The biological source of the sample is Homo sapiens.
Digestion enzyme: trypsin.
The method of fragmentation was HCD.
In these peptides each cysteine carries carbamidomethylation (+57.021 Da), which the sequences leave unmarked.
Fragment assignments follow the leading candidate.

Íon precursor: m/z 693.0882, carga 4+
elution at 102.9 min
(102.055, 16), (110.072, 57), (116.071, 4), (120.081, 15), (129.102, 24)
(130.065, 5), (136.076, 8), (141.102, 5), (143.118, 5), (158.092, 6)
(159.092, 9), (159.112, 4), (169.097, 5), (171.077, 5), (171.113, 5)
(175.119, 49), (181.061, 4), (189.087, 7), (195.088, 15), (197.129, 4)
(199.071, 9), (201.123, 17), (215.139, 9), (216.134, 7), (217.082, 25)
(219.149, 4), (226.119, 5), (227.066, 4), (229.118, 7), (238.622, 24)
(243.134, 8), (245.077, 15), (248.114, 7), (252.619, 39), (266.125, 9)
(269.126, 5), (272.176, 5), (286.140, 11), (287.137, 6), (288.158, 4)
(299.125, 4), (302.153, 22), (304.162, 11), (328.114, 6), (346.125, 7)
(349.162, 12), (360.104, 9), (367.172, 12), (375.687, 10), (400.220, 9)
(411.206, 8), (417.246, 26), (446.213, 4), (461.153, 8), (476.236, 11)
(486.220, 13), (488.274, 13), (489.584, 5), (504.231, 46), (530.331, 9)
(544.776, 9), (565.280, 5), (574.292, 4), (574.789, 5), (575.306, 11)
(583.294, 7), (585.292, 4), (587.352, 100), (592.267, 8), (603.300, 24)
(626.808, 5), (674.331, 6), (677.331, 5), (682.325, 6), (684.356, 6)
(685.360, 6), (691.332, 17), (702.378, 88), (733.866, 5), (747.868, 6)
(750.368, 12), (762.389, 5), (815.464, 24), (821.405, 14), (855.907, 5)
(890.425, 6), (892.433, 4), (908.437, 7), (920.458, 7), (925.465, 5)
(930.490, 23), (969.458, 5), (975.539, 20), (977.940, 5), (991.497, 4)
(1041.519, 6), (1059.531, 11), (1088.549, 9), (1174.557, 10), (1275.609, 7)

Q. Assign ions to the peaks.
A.
m/z 175.119: y1+ +R
m/z 304.162: y2+ +E
m/z 417.246: y3+ +L
m/z 530.331: y4+ +I
m/z 587.352: y5+ +G
m/z 702.378: y6+ +D
m/z 815.464: y7+ +I
m/z 930.490: y8+ +D
m/z 1059.531: y9+ +E
m/z 1174.557: y10+ +D
m/z 1275.609: y11+ +T
m/z 195.088: b2+ +HG
m/z 266.125: b3+ +A
m/z 367.172: b4+ +T
m/z 504.231: b5+ +H
m/z 252.619: b5++
m/z 603.300: b6+ +V
m/z 302.153: b6++
m/z 750.368: b7+ +F
m/z 375.687: b7++
m/z 821.405: b8+ +A
m/z 411.206: b8++
m/z 908.437: b9+ +S
m/z 583.294: b11++ +KE
m/z 626.808: b12++ +S
m/z 691.332: b13++ +E
m/z 747.868: b14++ +I
m/z 855.907: b16++ +TD
m/z 977.940: b18++ +ED
m/z 158.092: y1-NH3+
m/z 287.137: y2-NH3+
m/z 400.220: y3-NH3+
m/z 1041.519: y9-H2O+
m/z 248.114: b3-H2O+
m/z 349.162: b4-H2O+
m/z 486.220: b5-H2O+
m/z 585.292: b6-H2O+
m/z 890.425: b9-H2O+
m/z 682.325: b13-H2O++
m/z 476.236: a5+
m/z 575.306: a6+
m/z 143.118: int. GI-CO
m/z 171.113: int. GI
m/z 189.087: int. ES-CO
m/z 197.129: int. IT-H2O
m/z 199.071: int. ES-H2O
m/z 201.123: int. DI-CO
m/z 215.139: int. IT
m/z 216.134: int. SK
m/z 217.082: int. ES
m/z 227.066: int. DE-H2O
m/z 229.118: int. DI
m/z 243.134: int. EI
m/z 245.077: int. DE
m/z 286.140: int. IDG
m/z 328.114: int. ESE-H2O
m/z 346.125: int. ESE
m/z 360.104: int. DED
m/z 461.153: int. TDED
m/z 102.055: imm. E
m/z 110.072: imm. H
m/z 120.081: imm. F

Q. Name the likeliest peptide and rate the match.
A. HGATHVFASKESEITDEDIDGILER
Certainty: very strong, 99%

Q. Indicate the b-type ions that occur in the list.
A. b2, b3, b4, b5, b6, b7, b8, b9, b11, b12, b13, b14, b16 and b18.

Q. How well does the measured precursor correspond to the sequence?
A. Taking 693.0886 as the calculated m/z, the error equals -0.6 ppm.

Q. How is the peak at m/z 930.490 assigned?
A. Ion y8+ is the peak at m/z 930.490: the last 8 residues (DIDGILER), charge 1+.

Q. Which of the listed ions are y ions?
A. y1, y2, y3, y4, y5, y6, y7, y8, y9, y10 and y11.